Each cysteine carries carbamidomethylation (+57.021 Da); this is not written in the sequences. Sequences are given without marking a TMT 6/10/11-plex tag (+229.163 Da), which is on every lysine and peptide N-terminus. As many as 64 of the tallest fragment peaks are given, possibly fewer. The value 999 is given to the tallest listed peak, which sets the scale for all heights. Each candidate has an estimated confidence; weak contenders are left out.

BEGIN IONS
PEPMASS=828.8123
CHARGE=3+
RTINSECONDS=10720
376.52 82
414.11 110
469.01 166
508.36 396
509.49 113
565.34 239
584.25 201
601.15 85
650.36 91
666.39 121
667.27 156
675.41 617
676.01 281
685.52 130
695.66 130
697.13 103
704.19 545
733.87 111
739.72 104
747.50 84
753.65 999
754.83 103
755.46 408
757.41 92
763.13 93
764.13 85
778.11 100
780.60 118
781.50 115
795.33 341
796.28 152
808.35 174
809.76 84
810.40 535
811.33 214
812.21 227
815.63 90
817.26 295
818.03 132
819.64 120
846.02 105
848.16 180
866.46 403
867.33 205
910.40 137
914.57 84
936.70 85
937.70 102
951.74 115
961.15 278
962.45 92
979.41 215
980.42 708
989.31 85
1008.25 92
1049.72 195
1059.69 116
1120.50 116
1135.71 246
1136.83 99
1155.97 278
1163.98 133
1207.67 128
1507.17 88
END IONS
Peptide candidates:
#1 ALGLPALAINWGVLAETGYVAR: confident, 99%
Modifications: only the fixed ones | Molecular formula: C113[13C]4H187N28[15N]O30 | Matched intensity: 56% | Bonds covered: 13 of 21 | Organism: Paratrimastix pyriformis | Order not fixed by the main ion series: A1-L4, P5-A8, N10-W11, Y19-V20
Identified fragments: 508.36 [y4], 565.34 [y5 +G], 666.39 [y6 +T], 795.33 [y7 +E], 866.46 [y8 +A], 979.41 [y9 +L], 1135.71 [y11 +GV], 584.25 [b4], 936.70 [b8], 1049.72 [b9 +I], 675.41 [b11^2+ +NW], 704.19 [b12^2+ +G], 753.65 [b13^2+ +V], 846.02 [b15^2+ +LA], 910.40 [b16^2+ +E], 989.31 [b18^2+ +TG], 1120.50 [b20^2+ +YV], 1155.97 [b21^2+ +A], 962.45 [y9-NH3], 980.42 [b18-H2O^2+], 810.40 [y15^2+ or b14^2+], 509.49 [y4 isotope], 796.28 [y7 isotope], 1136.83 [y11 isotope]

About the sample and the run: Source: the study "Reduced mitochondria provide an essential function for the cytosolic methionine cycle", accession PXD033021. The origin of the sample is Paratrimastix pyriformis. The sample: material: cells; tmt channels: differential centrifugation subcellular fractions (LOPIT). Proteolytic enzyme: trypsin. Fragmentation by CID; spectra measured on Orbitrap Fusion. Fragment m/z values are accurate only to about 0.5.